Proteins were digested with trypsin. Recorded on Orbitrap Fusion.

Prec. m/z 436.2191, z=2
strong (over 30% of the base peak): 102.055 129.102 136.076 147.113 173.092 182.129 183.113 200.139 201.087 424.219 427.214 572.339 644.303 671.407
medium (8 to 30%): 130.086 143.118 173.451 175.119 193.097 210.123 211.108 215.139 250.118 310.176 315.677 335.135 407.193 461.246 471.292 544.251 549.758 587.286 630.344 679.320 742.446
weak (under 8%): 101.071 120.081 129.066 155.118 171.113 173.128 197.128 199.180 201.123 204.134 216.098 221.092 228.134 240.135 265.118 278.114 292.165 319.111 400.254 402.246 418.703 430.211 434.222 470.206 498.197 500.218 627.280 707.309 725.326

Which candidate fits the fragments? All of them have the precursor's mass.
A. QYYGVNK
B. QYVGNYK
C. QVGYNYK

C, sequence QVGYNYK.

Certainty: 0.99
Assignments: 147.113 = y1 +K | 310.176 = y2 +Y | 424.219 = y3 +N | 587.286 = y4 +Y | 644.303 = y5 +G | 228.134 = b2 +QV | 725.326 = b6 | 129.102 = y1-18 | 130.086 = y1-17 | 292.165 = y2-18 | 407.193 = y3-17 | 627.280 = y5-17 | 210.123 = b2-18 | 211.108 = b2-17 | 430.211 = b4-18 | 544.251 = b5-18 | 707.309 = b6-18 | 101.071 = a1 | 200.139 = a2 | 427.214 = p-18(2+) | 193.097 = int. GY-28 | 221.092 = int. GY | 250.118 = int. YN-28 | 278.114 = int. YN | 335.135 = int. GYN | 498.197 = int. GYNY | 136.076 = immonium Y